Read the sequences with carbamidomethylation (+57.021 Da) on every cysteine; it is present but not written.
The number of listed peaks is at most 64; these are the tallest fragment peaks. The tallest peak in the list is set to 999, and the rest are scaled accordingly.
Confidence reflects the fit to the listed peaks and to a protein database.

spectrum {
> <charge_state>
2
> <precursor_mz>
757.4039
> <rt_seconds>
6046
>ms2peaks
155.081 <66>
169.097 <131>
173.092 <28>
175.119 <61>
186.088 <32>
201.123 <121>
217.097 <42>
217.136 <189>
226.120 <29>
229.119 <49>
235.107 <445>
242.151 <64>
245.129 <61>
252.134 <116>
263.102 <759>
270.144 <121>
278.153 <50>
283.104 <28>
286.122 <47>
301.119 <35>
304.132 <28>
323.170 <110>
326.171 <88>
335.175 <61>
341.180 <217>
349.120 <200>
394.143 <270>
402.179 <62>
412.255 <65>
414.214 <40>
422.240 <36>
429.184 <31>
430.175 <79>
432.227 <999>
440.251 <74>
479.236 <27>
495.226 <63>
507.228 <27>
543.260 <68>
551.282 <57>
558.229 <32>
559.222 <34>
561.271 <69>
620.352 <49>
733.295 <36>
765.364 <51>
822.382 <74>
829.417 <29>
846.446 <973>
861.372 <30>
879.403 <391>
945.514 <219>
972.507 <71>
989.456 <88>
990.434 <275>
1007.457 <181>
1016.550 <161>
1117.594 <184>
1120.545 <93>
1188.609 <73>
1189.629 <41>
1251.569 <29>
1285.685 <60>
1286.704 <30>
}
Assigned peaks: 175.12 y1, 620.35 y6, 846.45 y8, 945.51 y9, 1016.55 y10, 1117.59 y11, 1285.69 y13, 229.12 b2, 326.17 b3, 829.42 y8-NH3, 551.28 b6-H2O, 201.12 a2, 252.13 int(PAT-H2O), 270.14 int(PAT), 341.18 int(PATA), 440.25 int(PATAV)
Best hit: DLPATAVPEVAFAGR [0.99]
Mods: none | Chemical formula: C68H108N18O21 | Calculated monoisotopic mass: 1512.7936 Da | Taxon: Cupriavidus metallidurans | Precursor neutral mass: 1512.793 Da | Order taken from the database: D1-L2, P8-E9, V10-G14

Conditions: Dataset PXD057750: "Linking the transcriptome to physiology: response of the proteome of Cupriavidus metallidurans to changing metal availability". The sample was sourced from Cupriavidus metallidurans CH34. Proteins were digested with trypsin. Acquired on Orbitrap Exploris 480 with HCD.